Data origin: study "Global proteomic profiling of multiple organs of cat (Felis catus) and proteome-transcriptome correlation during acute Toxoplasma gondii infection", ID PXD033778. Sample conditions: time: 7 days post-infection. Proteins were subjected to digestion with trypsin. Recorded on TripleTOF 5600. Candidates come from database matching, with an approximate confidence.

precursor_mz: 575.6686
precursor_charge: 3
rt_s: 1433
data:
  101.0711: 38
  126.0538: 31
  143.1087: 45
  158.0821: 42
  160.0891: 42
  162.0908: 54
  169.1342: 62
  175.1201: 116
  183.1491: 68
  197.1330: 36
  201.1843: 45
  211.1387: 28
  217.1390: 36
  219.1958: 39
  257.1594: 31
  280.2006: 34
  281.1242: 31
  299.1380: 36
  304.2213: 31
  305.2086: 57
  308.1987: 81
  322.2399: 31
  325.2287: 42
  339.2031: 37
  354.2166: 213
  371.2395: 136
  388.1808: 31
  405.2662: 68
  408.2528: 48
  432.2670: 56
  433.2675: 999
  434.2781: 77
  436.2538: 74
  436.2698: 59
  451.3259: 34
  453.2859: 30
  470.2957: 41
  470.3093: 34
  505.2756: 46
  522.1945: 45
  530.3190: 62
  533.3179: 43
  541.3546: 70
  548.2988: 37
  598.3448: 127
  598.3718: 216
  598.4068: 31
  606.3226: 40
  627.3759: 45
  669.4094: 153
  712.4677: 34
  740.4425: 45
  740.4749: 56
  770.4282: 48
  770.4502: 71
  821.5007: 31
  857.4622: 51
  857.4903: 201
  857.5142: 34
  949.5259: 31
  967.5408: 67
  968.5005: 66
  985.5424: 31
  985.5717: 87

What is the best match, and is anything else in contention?
(itraq8)-QPPIQSTAGAVPVR
Reliability: 99%

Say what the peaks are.
101.0711 [imm Q], 175.1201 [y1], 257.1594 [y2-NH3], 308.1987 [internal-PPI], 339.2031 [internal-PIQ], 354.2166 [y3-NH3], 371.2395 [y3], 388.1808 [internal-QSTA], 433.2675 [b1], 436.2538 [internal-PPIQ], 453.2859 [y4-NH3], 470.3093 [y4], 530.3190 [b2], 541.3546 [y5], 598.3448 [y12^2], 598.3718 [y6], 627.3759 [b3], 669.4094 [y7], 712.4677 [a4], 740.4749 [b4], 770.4502 [y8], 857.4903 [y9], 967.5408 [y10-H2O], 968.5005 [y10-NH3], 985.5424 [y10]

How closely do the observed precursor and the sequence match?
Calculation gives m/z 575.6702, hence an error of -2.8 ppm.

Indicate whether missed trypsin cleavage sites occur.
Zero.

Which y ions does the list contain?
y1, y3, y4, y5, y6, y7, y8, y9, y10 and y12.

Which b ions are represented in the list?
b1, b2, b3 and b4.